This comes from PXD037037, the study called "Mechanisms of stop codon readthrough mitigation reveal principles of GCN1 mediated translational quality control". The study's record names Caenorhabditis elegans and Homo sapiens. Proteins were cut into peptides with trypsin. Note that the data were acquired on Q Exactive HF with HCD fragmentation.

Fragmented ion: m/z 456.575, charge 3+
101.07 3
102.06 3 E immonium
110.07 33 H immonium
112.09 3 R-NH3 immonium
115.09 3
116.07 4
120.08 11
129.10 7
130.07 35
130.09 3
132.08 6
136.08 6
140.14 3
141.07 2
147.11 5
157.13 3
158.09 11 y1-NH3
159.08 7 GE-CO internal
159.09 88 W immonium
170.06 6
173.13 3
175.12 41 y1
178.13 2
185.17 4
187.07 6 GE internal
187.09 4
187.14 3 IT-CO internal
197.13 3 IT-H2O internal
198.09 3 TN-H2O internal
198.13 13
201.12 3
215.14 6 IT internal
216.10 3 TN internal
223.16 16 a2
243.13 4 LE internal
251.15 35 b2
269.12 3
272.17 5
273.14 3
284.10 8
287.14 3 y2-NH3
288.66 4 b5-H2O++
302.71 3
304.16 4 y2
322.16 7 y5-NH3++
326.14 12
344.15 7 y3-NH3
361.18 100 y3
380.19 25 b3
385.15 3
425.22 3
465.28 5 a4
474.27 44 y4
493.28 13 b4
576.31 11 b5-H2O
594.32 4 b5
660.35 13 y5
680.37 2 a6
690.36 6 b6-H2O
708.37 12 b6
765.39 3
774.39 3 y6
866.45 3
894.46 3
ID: HLEITNWLGER (confident, 99%)
Elemental formula: C61H94N18O18
Theoretical neutral mass: 1366.6993 Da
Backbone bonds with an ion: 9 of 10
Species: Caenorhabditis elegans
Observed mass: 1366.703 Da